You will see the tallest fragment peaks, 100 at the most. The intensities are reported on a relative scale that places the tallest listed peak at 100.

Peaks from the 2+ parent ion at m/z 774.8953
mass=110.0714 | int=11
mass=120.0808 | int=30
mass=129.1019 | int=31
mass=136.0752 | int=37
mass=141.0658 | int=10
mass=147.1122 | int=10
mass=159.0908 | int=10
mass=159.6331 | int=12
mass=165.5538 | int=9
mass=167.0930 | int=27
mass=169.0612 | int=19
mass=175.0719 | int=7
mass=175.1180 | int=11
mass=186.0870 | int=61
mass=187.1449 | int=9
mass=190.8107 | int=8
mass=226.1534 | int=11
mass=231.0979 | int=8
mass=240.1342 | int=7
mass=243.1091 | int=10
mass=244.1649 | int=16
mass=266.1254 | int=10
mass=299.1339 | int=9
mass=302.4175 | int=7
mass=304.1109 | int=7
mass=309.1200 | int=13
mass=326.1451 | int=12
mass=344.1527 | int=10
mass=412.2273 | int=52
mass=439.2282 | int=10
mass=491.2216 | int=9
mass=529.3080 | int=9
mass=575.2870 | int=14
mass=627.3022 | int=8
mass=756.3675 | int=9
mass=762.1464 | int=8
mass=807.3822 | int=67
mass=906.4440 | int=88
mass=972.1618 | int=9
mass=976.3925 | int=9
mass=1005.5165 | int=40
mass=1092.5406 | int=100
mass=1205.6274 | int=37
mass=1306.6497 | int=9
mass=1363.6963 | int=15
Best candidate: GQGTLSVVTMYH(+57.02)AK (confidence 75%)
Measured neutral mass: 1547.776 Da
Annotation: 147.1122 [y1]; 412.2273 [y3]; 575.2870 [y4]; 807.3822 [y6]; 906.4440 [y7]; 1005.5165 [y8]; 1092.5406 [y9]; 1205.6274 [y10]; 1306.6497 [y11]; 1363.6963 [y12]; 186.0870 [b2]; 243.1091 [b3]; 344.1527 [b4]; 129.1019 [y1-H2O]; 169.0612 [b2-NH3]; 326.1451 [b4-H2O]; 439.2282 [b5-H2O]; 266.1254 [internal H(+57.02)A]; 110.0714 [H immonium]; 136.0752 [Y immonium]

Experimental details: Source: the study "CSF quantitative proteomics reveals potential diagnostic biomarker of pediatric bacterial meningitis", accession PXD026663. The sample under study is from Homo sapiens. The sample: material: cerebrospinal fluid. The digestion used trypsin. The instrument used was Q Exactive. Multiply charged fragments may be listed at their singly charged m/z, since the data were charge-deconvoluted.